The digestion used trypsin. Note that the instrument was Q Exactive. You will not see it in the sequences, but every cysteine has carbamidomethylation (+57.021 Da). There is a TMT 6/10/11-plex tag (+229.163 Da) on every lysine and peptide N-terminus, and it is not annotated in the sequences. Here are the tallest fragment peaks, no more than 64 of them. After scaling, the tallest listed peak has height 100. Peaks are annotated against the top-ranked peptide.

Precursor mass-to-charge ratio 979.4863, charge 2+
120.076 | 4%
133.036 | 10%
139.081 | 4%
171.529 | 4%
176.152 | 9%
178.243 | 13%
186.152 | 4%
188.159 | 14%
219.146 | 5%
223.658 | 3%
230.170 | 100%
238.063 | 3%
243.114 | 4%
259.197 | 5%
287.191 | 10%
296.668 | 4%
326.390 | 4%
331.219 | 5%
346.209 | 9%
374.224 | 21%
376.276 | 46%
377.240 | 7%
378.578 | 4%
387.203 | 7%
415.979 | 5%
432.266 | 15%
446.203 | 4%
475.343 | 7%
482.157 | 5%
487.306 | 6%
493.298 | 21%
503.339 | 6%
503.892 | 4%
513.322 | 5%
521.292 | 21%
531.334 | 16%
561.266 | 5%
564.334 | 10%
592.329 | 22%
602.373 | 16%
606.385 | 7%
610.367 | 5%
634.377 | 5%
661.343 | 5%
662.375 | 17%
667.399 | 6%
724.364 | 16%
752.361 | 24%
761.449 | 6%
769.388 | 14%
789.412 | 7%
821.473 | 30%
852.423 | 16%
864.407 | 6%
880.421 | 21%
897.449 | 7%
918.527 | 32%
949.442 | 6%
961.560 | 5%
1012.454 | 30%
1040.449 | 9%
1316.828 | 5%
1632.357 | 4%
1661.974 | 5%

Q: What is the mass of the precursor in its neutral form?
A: Neutral mass: 1956.958 Da; formula: (m/z − 1.00728) × 2.

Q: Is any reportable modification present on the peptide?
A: No.

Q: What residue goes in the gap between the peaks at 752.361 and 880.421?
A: Measured gap 128.060 versus residue mass 128.059: a match to glutamine (Q).

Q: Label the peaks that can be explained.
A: 230.17 = intact tag, 259.20 = a1, 287.19 = b1, 374.22 = b2, 376.28 = y1, 446.20 = int. PGYQ, 487.31 = y2-NH3, 493.30 = a3, 521.29 = b3, 564.33 = a4, 592.33 = b4, 667.40 = y3, 724.36 = a5, 752.36 = b5, 821.47 = y5, 852.42 = a6, 880.42 = b6, 918.53 = y6, 1012.45 = a7, 1040.45 = b7

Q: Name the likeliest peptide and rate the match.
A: GSFACQCPPGYQK
Confidence: near certain

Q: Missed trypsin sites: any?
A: No.

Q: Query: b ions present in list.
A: b1, b2, b3, b4, b5, b6 and b7.

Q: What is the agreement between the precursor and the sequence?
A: The calculated m/z comes out at 979.4869, for an error of -0.6 ppm.